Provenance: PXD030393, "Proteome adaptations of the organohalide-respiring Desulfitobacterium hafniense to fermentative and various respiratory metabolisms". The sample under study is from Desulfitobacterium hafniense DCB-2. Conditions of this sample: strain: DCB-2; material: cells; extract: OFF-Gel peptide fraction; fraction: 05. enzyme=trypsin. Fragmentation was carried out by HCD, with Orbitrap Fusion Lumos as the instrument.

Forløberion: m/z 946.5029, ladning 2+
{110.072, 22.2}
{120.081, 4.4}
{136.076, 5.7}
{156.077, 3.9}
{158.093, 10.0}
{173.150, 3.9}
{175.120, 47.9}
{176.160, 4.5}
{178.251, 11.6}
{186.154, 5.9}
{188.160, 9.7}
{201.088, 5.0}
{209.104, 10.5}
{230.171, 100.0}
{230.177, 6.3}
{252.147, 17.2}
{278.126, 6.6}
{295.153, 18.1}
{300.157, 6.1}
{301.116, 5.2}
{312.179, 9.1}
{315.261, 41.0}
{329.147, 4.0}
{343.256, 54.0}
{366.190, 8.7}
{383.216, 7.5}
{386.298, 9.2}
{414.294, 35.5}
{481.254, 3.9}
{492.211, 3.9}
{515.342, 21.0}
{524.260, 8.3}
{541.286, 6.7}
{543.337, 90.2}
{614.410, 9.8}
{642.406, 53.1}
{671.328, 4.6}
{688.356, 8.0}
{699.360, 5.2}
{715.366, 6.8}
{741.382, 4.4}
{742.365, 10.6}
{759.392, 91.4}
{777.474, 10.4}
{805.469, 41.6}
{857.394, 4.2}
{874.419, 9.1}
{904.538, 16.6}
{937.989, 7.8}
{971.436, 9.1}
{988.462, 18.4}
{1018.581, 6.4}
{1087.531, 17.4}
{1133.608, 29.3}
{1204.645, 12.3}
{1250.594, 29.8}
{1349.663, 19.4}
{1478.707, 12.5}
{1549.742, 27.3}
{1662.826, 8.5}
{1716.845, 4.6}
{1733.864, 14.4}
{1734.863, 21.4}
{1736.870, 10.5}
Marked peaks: 230.171 tag ion; 759.392 y7; 543.337 b3; 343.256 b1; 642.406 b4; 175.120 y1; 805.469 b5; 315.261 a1; 414.294 b2; 1250.594 y11; 1133.608 b8; 1549.742 y14; 110.072 imm. H; 515.342 a3; 1349.663 y12; 988.462 y9; 295.153 y2-NH3; 1087.531 y10; 904.538 b6; 1478.707 y13; 1204.645 b9; 742.365 y7-NH3; 209.104 int AH; 777.474 a5; 158.093 y1-NH3; 614.410 a4; 386.298 a2; 874.419 y8; 971.436 y9-NH3; 312.179 y2; 366.190 y3-NH3; 524.260 y5-NH3; 688.356 y6; 937.989 p-NH3++; 383.216 y3; 541.286 y5; 1018.581 b7; 300.157 int AEV; 136.076 imm. Y; 301.116 int NDA; 201.088 int AE; 671.328 y6-NH3; 120.081 imm. F; 741.382 y7-H2O; 857.394 y8-NH3; 329.147 int VND; 492.211 int YVND
Call: (+229.16)-LAEVYVNDAFGTAHR, 99%
Molecular formula: C82[13C]4H131N22[15N]O25
Explained intensity: 87%
Backbone bonds with an ion: 13 of 14
Taxon: Desulfitobacterium hafniense